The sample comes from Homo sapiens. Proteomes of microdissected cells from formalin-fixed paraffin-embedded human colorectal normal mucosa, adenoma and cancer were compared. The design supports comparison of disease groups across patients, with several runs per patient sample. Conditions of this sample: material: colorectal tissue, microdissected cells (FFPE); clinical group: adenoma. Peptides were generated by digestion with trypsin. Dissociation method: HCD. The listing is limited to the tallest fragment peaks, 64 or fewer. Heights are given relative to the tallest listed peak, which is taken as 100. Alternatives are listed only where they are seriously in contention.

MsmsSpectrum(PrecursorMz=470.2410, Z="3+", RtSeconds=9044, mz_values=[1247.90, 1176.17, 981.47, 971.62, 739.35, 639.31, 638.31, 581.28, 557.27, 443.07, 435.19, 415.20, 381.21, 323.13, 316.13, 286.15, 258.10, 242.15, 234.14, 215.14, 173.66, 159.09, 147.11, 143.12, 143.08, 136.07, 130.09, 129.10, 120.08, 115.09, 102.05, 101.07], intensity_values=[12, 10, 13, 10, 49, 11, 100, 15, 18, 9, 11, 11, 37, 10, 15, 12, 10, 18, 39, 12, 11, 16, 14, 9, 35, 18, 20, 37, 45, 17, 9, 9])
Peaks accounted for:
147.11 → y1 +K
234.14 → y2 +S
381.21 → y3 +F
581.28 → y5 +AE
638.31 → y6 +G
739.35 → y7 +T
981.47 → y9 +EI
143.08 → b2 +AA
242.15 → b3 +V
557.27 → b5 +WE
129.10 → y1-H2O
130.09 → y1-NH3
115.09 → a2
215.14 → internal-IT
258.10 → internal-GAE
286.15 → internal-VW
316.13 → internal-WE
415.20 → internal-VWE
102.05 → imm(E)
120.08 → imm(F)
159.09 → imm(W)
Possible peptides: {"AAVWEITGAEFSK": "secure, 99%"}
Elemental formula: C65H97N15O20 | Explained intensity: 82% | Source protein: DNA ligase 3 (LIG3, P49916) | Protein positions: 779-791 | Neutral mass: 1407.701 Da | Residues the ladder does not order: A9-E10